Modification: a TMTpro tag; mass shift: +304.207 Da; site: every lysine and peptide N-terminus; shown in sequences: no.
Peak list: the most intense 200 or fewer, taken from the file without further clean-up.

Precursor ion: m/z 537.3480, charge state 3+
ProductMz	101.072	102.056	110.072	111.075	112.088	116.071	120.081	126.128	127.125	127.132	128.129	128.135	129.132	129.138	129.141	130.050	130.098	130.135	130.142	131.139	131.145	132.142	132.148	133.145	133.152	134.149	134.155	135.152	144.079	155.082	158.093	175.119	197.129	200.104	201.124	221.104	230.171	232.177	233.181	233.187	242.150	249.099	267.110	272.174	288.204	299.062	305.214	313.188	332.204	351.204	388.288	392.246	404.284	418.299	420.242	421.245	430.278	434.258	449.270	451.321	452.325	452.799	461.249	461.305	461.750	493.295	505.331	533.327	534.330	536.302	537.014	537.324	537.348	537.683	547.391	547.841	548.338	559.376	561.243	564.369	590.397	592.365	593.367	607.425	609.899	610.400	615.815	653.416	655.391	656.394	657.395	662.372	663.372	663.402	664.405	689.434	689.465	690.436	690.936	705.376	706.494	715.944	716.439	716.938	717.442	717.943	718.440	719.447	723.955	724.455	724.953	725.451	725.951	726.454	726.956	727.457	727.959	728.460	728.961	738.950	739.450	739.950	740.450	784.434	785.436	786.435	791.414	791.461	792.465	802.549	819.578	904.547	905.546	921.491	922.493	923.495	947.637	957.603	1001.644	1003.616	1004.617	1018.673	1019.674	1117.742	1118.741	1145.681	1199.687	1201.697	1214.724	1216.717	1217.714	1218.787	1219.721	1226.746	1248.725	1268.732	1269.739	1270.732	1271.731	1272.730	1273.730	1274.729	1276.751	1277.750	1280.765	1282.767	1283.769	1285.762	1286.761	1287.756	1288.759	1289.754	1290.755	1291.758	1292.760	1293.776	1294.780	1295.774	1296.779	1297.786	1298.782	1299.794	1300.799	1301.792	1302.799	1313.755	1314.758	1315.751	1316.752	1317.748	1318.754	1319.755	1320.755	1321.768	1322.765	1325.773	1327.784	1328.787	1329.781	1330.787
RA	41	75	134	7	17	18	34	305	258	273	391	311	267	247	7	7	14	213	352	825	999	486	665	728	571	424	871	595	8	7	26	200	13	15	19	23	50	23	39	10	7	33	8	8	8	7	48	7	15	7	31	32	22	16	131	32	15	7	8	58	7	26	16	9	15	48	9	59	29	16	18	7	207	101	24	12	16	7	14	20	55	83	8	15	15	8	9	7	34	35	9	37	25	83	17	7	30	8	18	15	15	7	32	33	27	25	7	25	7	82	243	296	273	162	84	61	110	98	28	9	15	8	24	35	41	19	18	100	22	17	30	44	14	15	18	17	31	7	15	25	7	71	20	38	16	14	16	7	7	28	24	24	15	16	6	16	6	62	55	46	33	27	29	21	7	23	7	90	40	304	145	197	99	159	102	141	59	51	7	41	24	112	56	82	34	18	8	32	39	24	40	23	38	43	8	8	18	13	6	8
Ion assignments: 131.145 -> tag reporter, 134.155 -> tag reporter, 131.139 -> tag reporter, 133.145 -> tag reporter, 132.148 -> tag reporter, 135.152 -> tag reporter, 133.152 -> tag reporter, 132.142 -> tag reporter, 134.149 -> tag reporter, 128.129 -> tag reporter, 130.142 -> tag reporter, 128.135 -> tag reporter, 126.128 -> tag reporter, 127.132 -> tag reporter, 129.132 -> tag reporter, 127.125 -> tag reporter, 129.138 -> tag reporter, 130.135 -> tag reporter, 537.348 -> parent+++, 175.119 -> y_1, 537.683 -> parent+++ isotope, 791.461 -> b_5, 663.402 -> b_4, 592.365 -> b_3, 1018.673 -> y_6, 590.397 -> y_2-NH3, 305.214 -> intact tag, 493.295 -> b_2, 904.547 -> b_6, 101.072 -> imm. Q, 1117.742 -> y_7, 392.246 -> b_1, 947.637 -> y_5, 689.465 -> y_3-NH3, 819.578 -> y_4, 158.093 -> y_1-NH3, 1003.616 -> b_7, 1218.787 -> y_8, 792.465 -> b_5 isotope, 1019.674 -> y_6 isotope, 564.369 -> a_3, 664.405 -> b_4 isotope, 112.088 -> imm. R-NH3, 802.549 -> y_4-NH3, 1118.741 -> y_7 isotope, 607.425 -> y_2, 706.494 -> y_3, 1001.644 -> y_6-NH3, 609.899 -> y_8++, 905.546 -> b_6 isotope, 610.400 -> y_8++ isotope, 593.367 -> b_3 isotope, 129.141 -> tag reporter, 1004.617 -> b_7 isotope, 559.376 -> y_7++, 313.188 -> int. AQL
ID: STVAQLVKR (firm)
Mods: only the fixed ones
Theoretical neutral mass: 1609.0172 Da
Precursor error: +3.1 ppm
Explained intensity: 64%
Cleavages seen: 8 of 8
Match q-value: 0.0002
From protein: ATP synthase F(1) complex subunit alpha, mitochondrial (Atp5f1a, Q03265)
Residues: 254-262
Protein's organism: Mus musculus
Neutral mass: 1609.022 Da

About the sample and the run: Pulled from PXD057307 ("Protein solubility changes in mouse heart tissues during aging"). Sampled organism(s): Mus musculus. Proteolysis was carried out with trypsin. For these measurements the instrument was Q Exactive HF and fragmentation was done by HCD.